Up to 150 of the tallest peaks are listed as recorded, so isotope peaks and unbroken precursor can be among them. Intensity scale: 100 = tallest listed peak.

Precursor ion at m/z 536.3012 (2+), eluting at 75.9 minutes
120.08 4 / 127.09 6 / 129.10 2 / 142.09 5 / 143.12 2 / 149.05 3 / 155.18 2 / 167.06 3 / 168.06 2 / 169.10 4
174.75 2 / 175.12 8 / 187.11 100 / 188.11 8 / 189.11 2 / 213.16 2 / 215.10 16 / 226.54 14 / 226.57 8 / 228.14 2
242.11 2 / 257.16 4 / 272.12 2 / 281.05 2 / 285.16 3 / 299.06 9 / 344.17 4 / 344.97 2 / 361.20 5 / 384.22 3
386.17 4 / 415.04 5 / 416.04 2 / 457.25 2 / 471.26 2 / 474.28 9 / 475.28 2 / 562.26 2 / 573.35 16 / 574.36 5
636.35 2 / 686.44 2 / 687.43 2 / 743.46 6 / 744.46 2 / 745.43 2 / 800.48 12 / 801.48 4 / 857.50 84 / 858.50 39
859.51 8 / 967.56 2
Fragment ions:
ion	m/z
y1+	175.12
y2+	361.20
y3+	474.28
y4+	573.35
y5+	686.44
y6+	743.46
y7+	800.48
y8+	857.50
b2+	215.10
b3+	272.12
b5+	386.17
y2-NH3+	344.17
y3-NH3+	457.25
a2+	187.11
internal-IV	213.16
internal-GGI	228.14
internal-GGGI	285.16
a2+ 13C	188.11
a2+ 13C2	189.11
y4+ 13C	574.36
y6+ 13C	744.46
y7+ 13C	801.48
y8+ 13C	858.50
y8+ 13C2	859.51
Candidate sequences:
1. DVGGGIVLWR (confidence 99%)
Modified residues: none
Elemental formula: C49H78N14O13
Explained intensity: 78%
Backbone bonds with an ion: 8 of 9
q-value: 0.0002
Neutral mass: 1070.588 Da

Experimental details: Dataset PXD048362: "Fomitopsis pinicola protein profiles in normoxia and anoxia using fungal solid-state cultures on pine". Taxonomy: Fomitopsis pinicola. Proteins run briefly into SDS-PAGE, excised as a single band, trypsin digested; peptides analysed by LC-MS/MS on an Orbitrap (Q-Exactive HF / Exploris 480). Proteolysis was carried out with trypsin. Instrument | Orbitrap Exploris 480.